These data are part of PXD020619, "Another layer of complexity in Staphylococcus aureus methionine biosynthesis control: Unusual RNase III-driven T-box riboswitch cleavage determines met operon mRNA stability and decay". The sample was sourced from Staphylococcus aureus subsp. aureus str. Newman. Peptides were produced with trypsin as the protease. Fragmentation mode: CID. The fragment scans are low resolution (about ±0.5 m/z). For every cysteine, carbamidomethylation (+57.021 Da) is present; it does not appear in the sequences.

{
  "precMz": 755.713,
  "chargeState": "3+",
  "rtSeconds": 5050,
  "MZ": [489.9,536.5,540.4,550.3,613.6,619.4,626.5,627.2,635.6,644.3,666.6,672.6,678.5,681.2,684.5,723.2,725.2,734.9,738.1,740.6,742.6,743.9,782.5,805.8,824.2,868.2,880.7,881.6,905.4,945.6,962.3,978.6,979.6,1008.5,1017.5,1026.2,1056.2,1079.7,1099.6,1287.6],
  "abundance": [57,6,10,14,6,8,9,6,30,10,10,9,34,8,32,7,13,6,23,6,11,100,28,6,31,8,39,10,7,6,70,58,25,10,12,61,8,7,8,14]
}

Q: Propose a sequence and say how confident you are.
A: DVQYLNAHGTSTPVGDLNEVK[+8.0142] (confidence 0.99)

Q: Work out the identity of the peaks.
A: 725.2 [y6+], 782.5 [y7+], 978.6 [y9+], 489.9 [y9++], 1079.7 [y10+], 540.4 [y10++], 824.2 [y16++], 880.7 [y17++], 962.3 [y18++], 1026.2 [y19++], 619.4 [b5+], 1099.6 [b10+], 550.3 [b10++], 1287.6 [b12+], 644.3 [b12++], 742.6 [b14++], 1056.2 [b20++], 635.6 [b12-H2O++], 979.6 [y9+ 13C]

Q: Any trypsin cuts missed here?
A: No missed sites.

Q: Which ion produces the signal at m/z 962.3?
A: m/z 962.3: y18++, the last 18 residues (YLNAHGTSTPVGDLNEVK), charge 2+.

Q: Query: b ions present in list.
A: b5, b10, b12, b14 and b20.

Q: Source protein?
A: 3-oxoacyl-[acyl-carrier-protein] synthase 2 (fabF, Q5TKS0), residues 290 to 310 (other genes whose proteins hold it: 4).